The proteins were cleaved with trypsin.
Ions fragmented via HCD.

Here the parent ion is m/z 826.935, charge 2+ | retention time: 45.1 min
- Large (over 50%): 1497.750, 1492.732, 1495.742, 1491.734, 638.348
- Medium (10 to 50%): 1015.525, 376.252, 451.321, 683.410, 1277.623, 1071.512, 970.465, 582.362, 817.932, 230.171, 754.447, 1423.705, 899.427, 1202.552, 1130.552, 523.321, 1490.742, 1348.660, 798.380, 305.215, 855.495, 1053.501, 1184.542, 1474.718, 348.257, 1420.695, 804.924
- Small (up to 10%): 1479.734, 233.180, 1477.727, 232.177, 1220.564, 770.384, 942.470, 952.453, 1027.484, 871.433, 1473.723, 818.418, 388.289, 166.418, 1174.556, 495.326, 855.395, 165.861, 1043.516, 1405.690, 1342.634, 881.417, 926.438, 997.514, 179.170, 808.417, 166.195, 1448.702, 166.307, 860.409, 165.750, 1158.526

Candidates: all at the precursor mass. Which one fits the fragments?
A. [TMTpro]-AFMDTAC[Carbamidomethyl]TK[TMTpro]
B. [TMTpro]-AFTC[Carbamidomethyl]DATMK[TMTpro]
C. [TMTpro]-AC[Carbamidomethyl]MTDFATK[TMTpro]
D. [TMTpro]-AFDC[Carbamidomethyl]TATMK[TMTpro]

D - [TMTpro]-AFDC[Carbamidomethyl]TATMK[TMTpro].

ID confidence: 0.99
Ion assignments:
638.348 → b3
1015.525 → y6
376.252 → b1
451.321 → y1
683.410 → y3
1277.623 → y8
1071.512 → b7
970.465 → b6
582.362 → y2
817.932 → precursor-H2O²⁺
754.447 → y4
899.427 → b5
1202.552 → b8
1130.552 → y7
523.321 → b2
798.380 → b4
305.215 → whole tag
855.495 → y5
1053.501 → b7-H2O
1184.542 → b8-H2O
348.257 → a1
770.384 → a4
942.470 → a6
952.453 → b6-H2O
871.433 → a5
818.418 → precursor-NH3²⁺
1174.556 → a8
495.326 → a2
1043.516 → a7
881.417 → b5-H2O
997.514 → y6-H2O